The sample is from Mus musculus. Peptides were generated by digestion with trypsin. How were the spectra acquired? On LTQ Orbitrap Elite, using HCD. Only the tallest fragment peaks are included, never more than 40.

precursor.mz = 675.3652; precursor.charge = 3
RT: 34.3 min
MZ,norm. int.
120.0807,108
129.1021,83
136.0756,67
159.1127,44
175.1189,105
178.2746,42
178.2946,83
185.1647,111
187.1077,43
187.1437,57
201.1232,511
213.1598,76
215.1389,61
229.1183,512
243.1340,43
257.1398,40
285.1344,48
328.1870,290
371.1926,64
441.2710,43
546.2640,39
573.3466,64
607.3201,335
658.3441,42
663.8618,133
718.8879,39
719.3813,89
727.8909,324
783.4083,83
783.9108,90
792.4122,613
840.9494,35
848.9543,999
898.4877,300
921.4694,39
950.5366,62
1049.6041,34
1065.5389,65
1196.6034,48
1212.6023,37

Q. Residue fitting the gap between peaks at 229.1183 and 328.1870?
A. The spacing comes out at 99.0687. That corresponds to valine (V), residue mass 99.0684.

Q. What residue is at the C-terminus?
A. Arginine, R.

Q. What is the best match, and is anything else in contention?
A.
#1 DLVLEQIPEIWDRLER [99%]

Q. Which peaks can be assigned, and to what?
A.
175.12 → y_1
573.35 → y_4
607.32 → y_9++
663.86 → y_10++
727.89 → y_11++
792.41 → y_12++
848.95 → y_13++
898.49 → y_14++
229.12 → b_2
328.19 → b_3
441.27 → b_4
1196.60 → y_9-NH3
718.89 → y_11-H2O++
719.38 → y_11-NH3++
783.41 → y_12-H2O++
201.12 → a_2
185.16 → internal LV-CO
213.16 → internal LV
215.14 → internal LE-CO
243.13 → internal LE
371.19 → internal LEQ
783.91 → y_12-H2O++ M+1

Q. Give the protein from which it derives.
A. Zinc finger MYND domain-containing protein 10 (Zmynd10, Q99ML0), residues 328 to 343.